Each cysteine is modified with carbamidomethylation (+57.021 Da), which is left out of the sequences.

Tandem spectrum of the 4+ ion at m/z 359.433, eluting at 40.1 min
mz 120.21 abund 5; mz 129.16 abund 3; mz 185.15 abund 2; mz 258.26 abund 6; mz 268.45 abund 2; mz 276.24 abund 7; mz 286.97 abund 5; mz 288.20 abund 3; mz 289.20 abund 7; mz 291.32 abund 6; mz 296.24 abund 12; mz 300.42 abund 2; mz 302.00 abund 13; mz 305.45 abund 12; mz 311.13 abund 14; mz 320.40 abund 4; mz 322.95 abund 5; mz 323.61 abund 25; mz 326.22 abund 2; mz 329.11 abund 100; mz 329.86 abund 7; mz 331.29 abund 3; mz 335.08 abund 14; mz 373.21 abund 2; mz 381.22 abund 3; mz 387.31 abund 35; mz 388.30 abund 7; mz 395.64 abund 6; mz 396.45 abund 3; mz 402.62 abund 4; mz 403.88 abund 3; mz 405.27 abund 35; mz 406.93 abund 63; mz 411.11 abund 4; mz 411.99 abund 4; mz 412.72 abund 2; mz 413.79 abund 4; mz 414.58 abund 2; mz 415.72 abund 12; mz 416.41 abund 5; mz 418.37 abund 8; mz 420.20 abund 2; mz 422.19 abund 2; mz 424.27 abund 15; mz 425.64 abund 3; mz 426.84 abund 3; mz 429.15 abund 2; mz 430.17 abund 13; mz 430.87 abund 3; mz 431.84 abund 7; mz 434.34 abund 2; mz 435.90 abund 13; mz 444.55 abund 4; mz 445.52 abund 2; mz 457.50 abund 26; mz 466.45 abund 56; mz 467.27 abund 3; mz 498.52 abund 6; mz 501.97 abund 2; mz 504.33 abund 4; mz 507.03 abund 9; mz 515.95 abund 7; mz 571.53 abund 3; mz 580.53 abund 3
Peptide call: FGHGRFQTVEEK, firm, 99%
Theoretical neutral mass: 1433.7052 Da
Bonds covered: 4 of 11
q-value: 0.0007
Neutral mass: 1433.703 Da
Stretches of unproven order: F1-Q7, E11-K12
Peak labels:
ion	m/z
y2	276.24
y3	405.27
y4	504.33
b7(2+)	415.72
b8(2+)	466.45
b10(3+)	387.31
b7-H2O(2+)	406.93
b8-H2O(2+)	457.50
b9-H2O(2+)	507.03
y11(3+) or b11(3+)	430.17

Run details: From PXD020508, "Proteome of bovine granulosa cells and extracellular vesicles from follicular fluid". The sample originates from Bos taurus. The sample: material: follicular fluid extracellular vesicles; setting: small antral follicles 3-6 mm; extract: SDS-PAGE 10 bands, in-gel trypsin digest. Digestion of the proteins employed trypsin. The experiment used LTQ Orbitrap Velos as its mass spectrometer. Fragments were measured at unit resolution, so match them within 0.5 m/z.